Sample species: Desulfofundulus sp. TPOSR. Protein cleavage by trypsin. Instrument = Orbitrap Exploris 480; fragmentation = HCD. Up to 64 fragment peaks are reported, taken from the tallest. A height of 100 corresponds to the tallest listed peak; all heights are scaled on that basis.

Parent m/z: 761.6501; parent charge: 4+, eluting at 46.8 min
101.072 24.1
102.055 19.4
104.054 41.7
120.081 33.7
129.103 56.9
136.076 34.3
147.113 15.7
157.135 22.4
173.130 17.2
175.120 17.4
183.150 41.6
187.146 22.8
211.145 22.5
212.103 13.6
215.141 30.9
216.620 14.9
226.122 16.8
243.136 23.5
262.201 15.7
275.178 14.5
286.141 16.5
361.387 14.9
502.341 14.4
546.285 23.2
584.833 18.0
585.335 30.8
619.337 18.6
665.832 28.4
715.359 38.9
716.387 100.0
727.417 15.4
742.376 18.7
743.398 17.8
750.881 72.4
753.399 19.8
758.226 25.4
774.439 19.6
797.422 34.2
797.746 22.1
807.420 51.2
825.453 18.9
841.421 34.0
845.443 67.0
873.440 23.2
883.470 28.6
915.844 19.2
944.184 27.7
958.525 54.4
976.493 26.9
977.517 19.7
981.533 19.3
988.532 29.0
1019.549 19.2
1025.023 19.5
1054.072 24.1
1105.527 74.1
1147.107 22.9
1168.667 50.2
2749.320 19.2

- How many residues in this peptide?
  Residues: 27.

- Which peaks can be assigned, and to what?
  147.113 y1
546.285 y5
716.387 y7
845.443 y8
958.525 y9
1168.667 y11
584.833 y11(2+)
215.141 b2
976.493 b8
1105.527 b9
665.832 b11(2+)
715.359 b12(2+)
750.881 b13(2+)
807.420 b14(2+)
129.103 y1-18
742.376 b13-17(2+)
187.146 a2
183.150 PI-28 internal
211.145 PI internal
226.122 PQ internal
243.136 LE internal
286.141 GLD internal
101.072 imm. Q
102.055 imm. E
104.054 imm. M
136.076 imm. Y

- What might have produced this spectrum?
  1. TLQREYGQEPQVAIMMPILEGLDGVQK, 99%